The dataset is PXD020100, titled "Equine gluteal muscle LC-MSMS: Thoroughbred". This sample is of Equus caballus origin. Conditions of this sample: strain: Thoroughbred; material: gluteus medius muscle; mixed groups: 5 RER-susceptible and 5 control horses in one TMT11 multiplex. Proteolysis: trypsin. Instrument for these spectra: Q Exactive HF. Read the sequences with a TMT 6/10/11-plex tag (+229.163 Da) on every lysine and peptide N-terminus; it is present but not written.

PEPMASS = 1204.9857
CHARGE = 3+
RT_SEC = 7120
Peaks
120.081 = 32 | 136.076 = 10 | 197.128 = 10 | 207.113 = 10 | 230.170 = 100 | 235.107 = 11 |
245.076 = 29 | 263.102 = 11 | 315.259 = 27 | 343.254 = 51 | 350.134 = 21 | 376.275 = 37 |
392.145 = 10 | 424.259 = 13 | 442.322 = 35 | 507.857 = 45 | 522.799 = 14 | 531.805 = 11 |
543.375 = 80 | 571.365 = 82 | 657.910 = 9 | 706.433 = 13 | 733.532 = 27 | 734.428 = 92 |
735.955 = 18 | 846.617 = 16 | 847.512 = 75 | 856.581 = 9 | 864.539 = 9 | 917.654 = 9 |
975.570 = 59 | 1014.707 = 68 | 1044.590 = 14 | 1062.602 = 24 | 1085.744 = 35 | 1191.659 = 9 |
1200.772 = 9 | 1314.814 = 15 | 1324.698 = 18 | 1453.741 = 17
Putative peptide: IVEYLQSFDEITAMTGDGVNDAPALKK
ID confidence: 0.99
Formula: C153[13C]12H265N34[15N]3O50S
Mass error: -0.4 ppm
Share of listed intensity explained: 94%
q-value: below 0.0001
Annotated peaks: [(120.081, "imm(F)"), (136.076, "imm(Y)"), (207.113, "int(SF-CO)"), (230.170, "intact tag"), (235.107, "int(SF)"), (245.076, "int(DE)"), (263.102, "int(FD)"), (315.259, "a1"), (343.254, "b1"), (350.134, "int(SFD)"), (376.275, "y1"), (392.145, "int(FDE)"), (442.322, "b2"), (507.857, "y5²⁺"), (543.375, "y6²⁺"), (571.365, "b3"), (657.910, "y8²⁺"), (706.433, "a4"), (733.532, "y2"), (734.428, "b4"), (735.955, "y10²⁺"), (846.617, "y3"), (847.512, "b5"), (917.654, "y4"), (975.570, "b6"), (1014.707, "y5"), (1044.590, "b7-H2O"), (1062.602, "b7"), (1085.744, "y6"), (1191.659, "b8-H2O"), (1200.772, "y7"), (1314.814, "y8"), (1324.698, "b9"), (1453.741, "b10")]